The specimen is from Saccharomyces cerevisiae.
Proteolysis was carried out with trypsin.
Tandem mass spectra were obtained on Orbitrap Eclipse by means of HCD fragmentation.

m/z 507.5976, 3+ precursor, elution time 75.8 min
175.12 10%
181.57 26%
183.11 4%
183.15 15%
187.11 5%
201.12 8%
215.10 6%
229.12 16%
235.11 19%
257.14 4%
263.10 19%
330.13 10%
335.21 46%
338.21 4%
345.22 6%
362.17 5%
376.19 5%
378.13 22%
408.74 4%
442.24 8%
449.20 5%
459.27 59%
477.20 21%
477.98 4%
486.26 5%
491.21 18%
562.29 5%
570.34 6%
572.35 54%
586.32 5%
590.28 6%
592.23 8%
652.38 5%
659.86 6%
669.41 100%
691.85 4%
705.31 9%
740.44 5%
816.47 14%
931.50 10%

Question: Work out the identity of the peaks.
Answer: 175.12 = y1; 345.22 = y2; 459.27 = y3; 572.35 = y4; 669.41 = y5; 335.21 = y5++; 816.47 = y6; 408.74 = y6++; 931.50 = y7; 229.12 = b2; 376.19 = b3; 491.21 = b4; 590.28 = b5; 705.31 = b6; 442.24 = y3-NH3; 652.38 = y5-NH3; 201.12 = a2; 562.29 = a5; 187.11 = int. DV-CO; 215.10 = int. DV; 235.11 = int. DF-CO; 263.10 = int. DF; 330.13 = int. DVD; 362.17 = int. FDV; 378.13 = int. DFD; 477.20 = int. DFDV

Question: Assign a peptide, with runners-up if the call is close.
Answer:
  IDFDVDFPINK[Acetyl]R: very high, 99%

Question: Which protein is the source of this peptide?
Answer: U3 small nucleolar RNA-associated protein 4 (UTP4, Q06679), residues 657 to 668.

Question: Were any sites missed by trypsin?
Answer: No.

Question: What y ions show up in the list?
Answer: y1, y2, y3, y4, y5, y6 and y7.